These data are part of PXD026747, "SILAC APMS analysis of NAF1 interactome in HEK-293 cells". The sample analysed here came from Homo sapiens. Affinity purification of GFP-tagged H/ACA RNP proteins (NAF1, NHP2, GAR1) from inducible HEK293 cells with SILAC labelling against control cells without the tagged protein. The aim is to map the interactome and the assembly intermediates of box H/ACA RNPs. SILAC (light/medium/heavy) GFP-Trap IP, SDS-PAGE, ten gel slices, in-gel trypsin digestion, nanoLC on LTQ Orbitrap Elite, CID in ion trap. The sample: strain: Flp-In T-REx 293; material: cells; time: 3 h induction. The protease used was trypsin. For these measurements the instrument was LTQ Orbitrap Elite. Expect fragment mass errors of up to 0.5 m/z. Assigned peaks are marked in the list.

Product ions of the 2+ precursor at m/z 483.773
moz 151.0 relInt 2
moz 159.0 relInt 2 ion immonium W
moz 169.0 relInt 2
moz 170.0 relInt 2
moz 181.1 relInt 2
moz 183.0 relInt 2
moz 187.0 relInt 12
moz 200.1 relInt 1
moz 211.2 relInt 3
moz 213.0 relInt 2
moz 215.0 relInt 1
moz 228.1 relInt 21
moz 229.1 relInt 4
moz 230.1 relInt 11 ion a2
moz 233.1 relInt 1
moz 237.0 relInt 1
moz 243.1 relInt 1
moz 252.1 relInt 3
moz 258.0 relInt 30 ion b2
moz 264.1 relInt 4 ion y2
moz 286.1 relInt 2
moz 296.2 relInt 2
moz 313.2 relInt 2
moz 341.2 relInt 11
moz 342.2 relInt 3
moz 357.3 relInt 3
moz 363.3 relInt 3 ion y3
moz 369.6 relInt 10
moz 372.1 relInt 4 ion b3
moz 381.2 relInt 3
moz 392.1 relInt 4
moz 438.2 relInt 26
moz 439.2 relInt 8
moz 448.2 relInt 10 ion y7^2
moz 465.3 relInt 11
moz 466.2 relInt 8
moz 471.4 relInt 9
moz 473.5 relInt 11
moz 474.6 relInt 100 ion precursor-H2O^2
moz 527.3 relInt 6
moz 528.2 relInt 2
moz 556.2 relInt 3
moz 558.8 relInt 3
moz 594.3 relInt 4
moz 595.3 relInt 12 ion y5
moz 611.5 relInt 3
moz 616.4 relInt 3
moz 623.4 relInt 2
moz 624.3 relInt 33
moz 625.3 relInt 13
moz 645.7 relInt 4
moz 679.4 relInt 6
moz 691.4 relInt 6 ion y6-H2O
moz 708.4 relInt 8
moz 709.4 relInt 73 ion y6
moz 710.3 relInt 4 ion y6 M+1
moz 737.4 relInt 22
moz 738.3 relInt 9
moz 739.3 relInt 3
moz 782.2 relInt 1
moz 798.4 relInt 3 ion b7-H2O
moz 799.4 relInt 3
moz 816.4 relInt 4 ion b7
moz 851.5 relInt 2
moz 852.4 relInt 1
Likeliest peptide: AWNTMVLK[Label:2H(4)]
Reliability: confident, 99%
Could also be: none
PTMs: a SILAC label on K8
Calculated mass: 965.5306 Da
Bonds covered: 6 of 7
Protein: Glycogen phosphorylase, liver form (PYGL, P06737)
Neutral mass: 965.531 Da
Order taken from the database: T4-M5